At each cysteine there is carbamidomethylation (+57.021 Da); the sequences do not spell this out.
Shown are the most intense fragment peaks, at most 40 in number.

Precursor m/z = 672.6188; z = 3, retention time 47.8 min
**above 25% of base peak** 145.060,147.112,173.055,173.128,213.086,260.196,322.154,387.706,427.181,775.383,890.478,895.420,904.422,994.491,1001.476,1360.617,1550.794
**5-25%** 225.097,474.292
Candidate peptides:
- DGSGDSHPDFPEDADVDLK, 0.90
PTMs: none | Calculated mass: 2014.8392 Da | Mass error: -2.3 ppm | Intensity explained: 49% | Protein's organism: Bos taurus | Precursor neutral mass: 2014.835 Da | Order taken from the database: D1-G2, S3-H7, P8-F10, D13-D15, V16-D17
Peak annotations: 260.196 = y2, 1001.476 = y9, 173.055 = b2, 147.112 = y1, 213.086 = internal PD, 145.060 = a2, 1360.617 = y12, 775.383 = y7, 904.422 = y8, 474.292 = y4, 225.097 = internal SH

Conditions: Taxon: Bos taurus. Recorded for this sample: strain: TBL20 (BL20 infected with Theileria annulata Hissar); material: extracellular vesicles from culture supernatant; treatment: Theileria annulata infection; time: 12 hours conditioning; medium: RPMI with 20% EV-depleted fetal calf serum; extract: ultracentrifugation EV pellet, tryptic digest. Digestion protease: trypsin. Acquired on Q Exactive.